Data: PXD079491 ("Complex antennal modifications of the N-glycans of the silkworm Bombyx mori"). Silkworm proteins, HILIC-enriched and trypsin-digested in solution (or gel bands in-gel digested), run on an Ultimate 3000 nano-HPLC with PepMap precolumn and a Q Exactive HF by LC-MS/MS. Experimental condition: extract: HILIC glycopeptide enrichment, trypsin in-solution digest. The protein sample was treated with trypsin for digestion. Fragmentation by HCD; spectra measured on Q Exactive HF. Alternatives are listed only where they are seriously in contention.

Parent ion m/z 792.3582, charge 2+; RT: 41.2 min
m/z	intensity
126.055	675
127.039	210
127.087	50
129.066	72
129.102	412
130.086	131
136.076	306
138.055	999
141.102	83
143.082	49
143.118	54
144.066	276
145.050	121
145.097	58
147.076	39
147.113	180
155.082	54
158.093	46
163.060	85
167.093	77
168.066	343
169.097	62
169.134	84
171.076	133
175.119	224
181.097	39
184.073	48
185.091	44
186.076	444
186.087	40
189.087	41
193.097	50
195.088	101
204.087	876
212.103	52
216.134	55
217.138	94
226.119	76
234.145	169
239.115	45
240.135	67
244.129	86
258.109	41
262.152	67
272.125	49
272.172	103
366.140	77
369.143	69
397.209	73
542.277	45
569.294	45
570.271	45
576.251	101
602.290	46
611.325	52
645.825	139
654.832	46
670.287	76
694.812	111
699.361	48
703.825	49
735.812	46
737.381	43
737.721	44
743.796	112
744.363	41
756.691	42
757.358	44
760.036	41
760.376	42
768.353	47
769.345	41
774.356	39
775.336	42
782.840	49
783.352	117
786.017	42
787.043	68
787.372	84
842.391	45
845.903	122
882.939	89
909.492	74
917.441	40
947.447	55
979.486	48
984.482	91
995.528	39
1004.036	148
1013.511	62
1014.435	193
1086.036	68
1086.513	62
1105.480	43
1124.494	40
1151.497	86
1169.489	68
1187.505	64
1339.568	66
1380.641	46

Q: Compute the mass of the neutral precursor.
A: The m/z less the proton mass (1.00728), all multiplied by 2, is 1582.702 Da.

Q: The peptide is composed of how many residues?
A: Residues: 15.

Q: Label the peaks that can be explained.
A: y1 147.113; y2 234.145; y3 397.209; y5 569.294; y8 842.391; y10 1014.435; y11 1151.497; y11 2+ 576.251; y13 1339.568; y13 2+ 670.287; y14 2+ 735.812; b5 570.271; b12 1187.505; y1-H2O 129.102; y1-NH3 130.086; y2-H2O 216.134; b12-H2O 1169.489; a2 217.138; a5 542.277; precursor-H2O 2+ 783.352; Imm-Y 136.076

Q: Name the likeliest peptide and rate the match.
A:
1. LMSTHGDSADATYSK: confident